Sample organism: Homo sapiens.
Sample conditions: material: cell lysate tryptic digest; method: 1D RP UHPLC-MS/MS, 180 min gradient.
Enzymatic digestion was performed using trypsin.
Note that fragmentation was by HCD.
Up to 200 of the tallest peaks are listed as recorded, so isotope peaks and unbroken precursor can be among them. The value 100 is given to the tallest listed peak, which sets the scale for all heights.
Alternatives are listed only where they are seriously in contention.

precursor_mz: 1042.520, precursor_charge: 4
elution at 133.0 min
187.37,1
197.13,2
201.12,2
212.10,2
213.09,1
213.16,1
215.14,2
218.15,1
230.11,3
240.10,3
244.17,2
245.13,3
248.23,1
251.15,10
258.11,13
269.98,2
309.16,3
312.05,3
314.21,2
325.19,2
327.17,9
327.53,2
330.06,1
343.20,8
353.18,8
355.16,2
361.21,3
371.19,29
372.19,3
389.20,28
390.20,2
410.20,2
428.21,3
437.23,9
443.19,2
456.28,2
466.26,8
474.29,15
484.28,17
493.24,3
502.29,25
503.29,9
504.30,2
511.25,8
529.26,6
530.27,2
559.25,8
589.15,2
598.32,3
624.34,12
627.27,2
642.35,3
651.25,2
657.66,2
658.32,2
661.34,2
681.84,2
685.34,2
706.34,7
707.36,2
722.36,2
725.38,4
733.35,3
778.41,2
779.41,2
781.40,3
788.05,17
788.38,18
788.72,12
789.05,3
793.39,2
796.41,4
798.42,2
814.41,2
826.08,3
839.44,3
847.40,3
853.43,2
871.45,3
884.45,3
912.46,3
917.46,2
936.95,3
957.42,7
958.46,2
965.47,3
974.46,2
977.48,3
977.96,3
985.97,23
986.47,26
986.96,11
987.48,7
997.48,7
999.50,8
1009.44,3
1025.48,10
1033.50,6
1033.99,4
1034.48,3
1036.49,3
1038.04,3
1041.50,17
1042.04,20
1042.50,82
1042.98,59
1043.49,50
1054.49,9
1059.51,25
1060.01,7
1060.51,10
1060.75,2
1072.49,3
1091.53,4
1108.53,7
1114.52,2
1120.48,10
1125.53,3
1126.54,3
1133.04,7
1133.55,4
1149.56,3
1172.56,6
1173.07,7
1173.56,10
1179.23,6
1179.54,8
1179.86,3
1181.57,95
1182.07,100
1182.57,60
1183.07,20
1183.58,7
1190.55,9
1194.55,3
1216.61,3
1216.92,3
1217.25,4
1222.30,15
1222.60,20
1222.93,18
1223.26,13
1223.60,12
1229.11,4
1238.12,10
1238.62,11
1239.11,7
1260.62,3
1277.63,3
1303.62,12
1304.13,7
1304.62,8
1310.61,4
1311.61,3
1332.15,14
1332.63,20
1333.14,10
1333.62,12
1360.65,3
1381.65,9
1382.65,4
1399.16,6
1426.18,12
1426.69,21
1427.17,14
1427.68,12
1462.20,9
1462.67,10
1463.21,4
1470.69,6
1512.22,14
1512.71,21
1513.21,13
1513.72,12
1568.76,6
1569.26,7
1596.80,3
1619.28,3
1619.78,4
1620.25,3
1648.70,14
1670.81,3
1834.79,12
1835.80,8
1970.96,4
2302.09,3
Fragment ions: 706.34 = y6, 997.48 = y9, 1054.49 = y10, 1125.53 = y11, 1310.61 = y13, 1381.65 = y14, 1970.96 = y19, 985.97 = y19²⁺, 657.66 = y19³⁺, 1059.51 = y20²⁺, 1133.04 = y21²⁺, 1181.57 = y22²⁺, 788.05 = y22³⁺, 1238.12 = y23²⁺, 1303.62 = y24²⁺, 1332.15 = y25²⁺, 1426.18 = y27²⁺, 1512.22 = y29²⁺, 1568.76 = y30²⁺, 1619.28 = y31²⁺, 389.20 = b4, 502.29 = b5, 1036.49 = y10-H2O, 977.48 = y19-NH3²⁺, 1172.56 = y22-H2O²⁺, 1229.11 = y23-H2O²⁺, 258.11 = b3-H2O, 371.19 = b4-H2O, 484.28 = b5-H2O, 912.46 = b9-NH3, 361.21 = a4, 474.29 = a5, 197.13 = internal TI-H2O, 201.12 = internal SL, 212.10 = internal PN, 215.14 = internal TI, 230.11 = internal TQ, 245.13 = internal PF, 251.15 = internal HI, 309.16 = internal PTQ-H2O, 314.21 = internal SLI, 327.17 = internal PTQ, 343.20 = internal ITAG, 428.21 = internal PTQT, 529.26 = internal PTQTT, 642.35 = internal PTQTTI, 661.34 = internal PNQHIA, 372.19 = b4-H2O+i, 390.20 = b4+i, 503.29 = b5+i, 530.27 = internal PTQTT+i, 1060.01 = y20²⁺+i, 1060.51 = y20²⁺+2i, 1126.54 = y11+i, 1133.55 = y21²⁺+i, 1173.07 = y22-H2O²⁺+i, 1173.56 = y22-H2O²⁺+2i, 1182.07 = y22²⁺+i, 1182.57 = y22²⁺+2i, 1183.07 = y22²⁺+3i, 1238.62 = y23²⁺+i, 1304.13 = y24²⁺+i, 1304.62 = y24²⁺+2i, 1311.61 = y13+i, 1382.65 = y14+i, 1426.69 = y27²⁺+i, 1569.26 = y30²⁺+i, 1619.78 = y31²⁺+i
Best hit: TSSLIPTQTTITAGMGMLPFFPNQHIAGQAGPGHSNTQEK as its M+1 isotope
Assignment confidence: 0.75
Competing matches: TSSLIPTQ(+0.98)TTITAGMGMLPFFPNQHIAGQAGPGHSNTQEK (prob. 0.15)
A deamidated peptide is hard to tell from a heavier isotope of the unmodified one.
Protein's organism: Homo sapiens; Neutral mass: 4166.051 Da (M+1 peak)